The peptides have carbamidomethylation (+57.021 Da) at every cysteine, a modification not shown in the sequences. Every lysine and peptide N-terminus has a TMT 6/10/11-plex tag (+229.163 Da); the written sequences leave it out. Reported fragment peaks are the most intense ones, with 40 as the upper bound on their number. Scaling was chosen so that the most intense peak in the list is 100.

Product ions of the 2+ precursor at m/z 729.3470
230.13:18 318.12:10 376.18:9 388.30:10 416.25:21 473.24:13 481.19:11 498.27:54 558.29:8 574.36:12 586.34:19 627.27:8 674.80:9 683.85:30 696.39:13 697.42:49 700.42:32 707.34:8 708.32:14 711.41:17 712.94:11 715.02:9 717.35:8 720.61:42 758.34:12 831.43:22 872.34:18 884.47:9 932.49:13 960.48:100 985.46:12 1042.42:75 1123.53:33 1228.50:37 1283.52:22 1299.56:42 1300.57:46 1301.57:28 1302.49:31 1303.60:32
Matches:
  WGLNMEYCR (99%)
Molecular formula: C61[13C]4H97N16[15N]O17S2; Monoisotopic mass: 1456.6794 Da; Source protein: 52 kDa repressor of the inhibitor of the protein kinase (THAP12, O43422); Protein's organism: Homo sapiens; Residues the ladder does not order: none
Peaks accounted for: y2-NH3+ at 318.12, a1+ at 388.30, b1+ at 416.25, b2+ at 473.24, y3-NH3+ at 481.19, y3+ at 498.27, a3+ at 558.29, b3+ at 586.34, y4+ at 627.27, b4+ at 700.42, p-H2O++ at 720.61, y5+ at 758.34, b5+ at 831.43, y6+ at 872.34, a6+ at 932.49, b6+ at 960.48, y7+ at 985.46, y8+ at 1042.42, b7+ at 1123.53, b8+ at 1283.52

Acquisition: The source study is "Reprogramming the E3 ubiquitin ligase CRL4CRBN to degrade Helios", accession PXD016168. Species: Homo sapiens. Sample details: run type: fraction series; strain: Jurkat; material: cells; health: T-cell acute lymphoblastic leukemia cell line; time: 4 hours; tmt channels: vehicle (DMSO) x3, ALV1 1 µM, ALV2 1 µM; fraction: 2. Protease for the digest: trypsin. These are CID spectra acquired on Orbitrap Fusion Lumos. Low-resolution MS/MS; allow 0.5 m/z on fragment masses.